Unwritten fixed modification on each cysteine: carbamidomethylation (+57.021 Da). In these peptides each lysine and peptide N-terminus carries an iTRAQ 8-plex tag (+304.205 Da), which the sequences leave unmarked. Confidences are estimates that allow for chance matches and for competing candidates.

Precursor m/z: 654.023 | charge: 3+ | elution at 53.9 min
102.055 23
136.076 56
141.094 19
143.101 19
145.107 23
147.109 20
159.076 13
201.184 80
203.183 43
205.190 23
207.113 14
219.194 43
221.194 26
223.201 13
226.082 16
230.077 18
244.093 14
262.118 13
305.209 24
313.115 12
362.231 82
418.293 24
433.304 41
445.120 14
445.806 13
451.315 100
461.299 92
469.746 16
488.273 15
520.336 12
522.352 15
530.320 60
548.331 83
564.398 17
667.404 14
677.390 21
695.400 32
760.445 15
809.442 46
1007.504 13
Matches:
  GVSFNESAADNLK [0.99]
Chemical formula: C71[13C]14H138N22[15N]2O28
Cleavages seen: 7 of 12
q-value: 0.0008
Residues whose order the peaks leave open: E6-N11
Fragment annotation: imm. E (102.055), internal-SA (159.076), internal-NE-H2O (226.082), internal-DN (230.077), internal-NE (244.093), internal-FN (262.118), cleaved tag (305.209), b1 (362.231), a2 (433.304), y1 (451.315), b2 (461.299), a3 (520.336), b3-H2O (530.320), b3 (548.331), y2 (564.398), a4 (667.404), b4-H2O (677.390), b4 (695.400), b5 (809.442), b7-H2O (1007.504)

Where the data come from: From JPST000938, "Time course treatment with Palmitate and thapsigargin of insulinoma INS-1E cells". Species sampled: Rattus rattus. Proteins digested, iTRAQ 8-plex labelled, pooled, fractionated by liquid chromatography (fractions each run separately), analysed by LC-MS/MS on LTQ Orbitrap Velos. Experimental condition: material: INS-1E insulinoma cells; strain: INS-1E. The peptides come from proteins digested with trypsin. Peptides were fragmented with HCD and the spectra were recorded on LTQ Orbitrap Velos.